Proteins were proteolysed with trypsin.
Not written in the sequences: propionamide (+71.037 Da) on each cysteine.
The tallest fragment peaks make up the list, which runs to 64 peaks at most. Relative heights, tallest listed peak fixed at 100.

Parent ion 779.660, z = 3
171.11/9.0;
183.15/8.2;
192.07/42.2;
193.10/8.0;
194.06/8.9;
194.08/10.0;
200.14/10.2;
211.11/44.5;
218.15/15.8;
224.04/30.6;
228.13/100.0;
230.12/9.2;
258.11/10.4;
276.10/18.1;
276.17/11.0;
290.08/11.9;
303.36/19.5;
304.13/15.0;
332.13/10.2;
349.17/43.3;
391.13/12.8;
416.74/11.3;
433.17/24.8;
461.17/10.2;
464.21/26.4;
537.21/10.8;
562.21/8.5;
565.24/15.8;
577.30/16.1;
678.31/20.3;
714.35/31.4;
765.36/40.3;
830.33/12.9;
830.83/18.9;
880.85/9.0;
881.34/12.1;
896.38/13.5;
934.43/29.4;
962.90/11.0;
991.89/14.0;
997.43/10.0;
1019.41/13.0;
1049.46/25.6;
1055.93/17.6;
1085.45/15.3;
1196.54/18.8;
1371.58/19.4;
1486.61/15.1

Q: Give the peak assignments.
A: [(200.14, "a2"), (211.11, "b2-NH3"), (218.15, "y2"), (228.13, "b2"), (258.11, "internal QE"), (276.10, "internal TC"), (290.08, "internal CD"), (349.17, "y6-NH3++"), (391.13, "internal TCD"), (464.21, "y4"), (577.30, "y5"), (678.31, "b6"), (714.35, "y6"), (830.33, "y13++"), (830.83, "y13++ isotope"), (880.85, "b14++"), (881.34, "b14++ isotope"), (934.43, "y8"), (1049.46, "y9"), (1196.54, "y10")]

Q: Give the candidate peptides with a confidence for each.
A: VQEGYTCDCFDGYHLDMAK
Conf.: very high
Also possible: none found

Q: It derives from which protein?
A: Latent-transforming growth factor beta-binding protein 1 (Ltbp1, Q8CG19), residues 1630 to 1648.

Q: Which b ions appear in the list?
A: b2, b6 and b14.